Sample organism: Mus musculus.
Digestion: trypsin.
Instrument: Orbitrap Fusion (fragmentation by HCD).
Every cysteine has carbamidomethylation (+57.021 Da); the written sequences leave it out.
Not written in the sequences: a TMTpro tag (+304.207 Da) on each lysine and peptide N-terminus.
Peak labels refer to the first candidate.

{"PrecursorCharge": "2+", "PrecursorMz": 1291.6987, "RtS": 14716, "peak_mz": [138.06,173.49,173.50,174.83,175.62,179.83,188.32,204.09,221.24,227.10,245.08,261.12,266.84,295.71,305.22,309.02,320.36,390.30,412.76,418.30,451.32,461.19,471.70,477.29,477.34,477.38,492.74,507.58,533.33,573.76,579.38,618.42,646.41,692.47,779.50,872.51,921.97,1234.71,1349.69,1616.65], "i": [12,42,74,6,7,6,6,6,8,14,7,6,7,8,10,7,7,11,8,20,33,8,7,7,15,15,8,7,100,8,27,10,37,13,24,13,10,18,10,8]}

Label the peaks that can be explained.
mz,ion
451.32,y1
579.38,y2
692.47,y3
779.50,y4
418.30,b1
533.33,b2
646.41,b3
872.51,b5
1349.69,b9
390.30,a1
618.42,a3
227.10,int PE
245.08,int DE
305.22,intact tag

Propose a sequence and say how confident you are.
IDLPEYQGEPDEISIQK
Certainty: very high
Alternative assignments: none in contention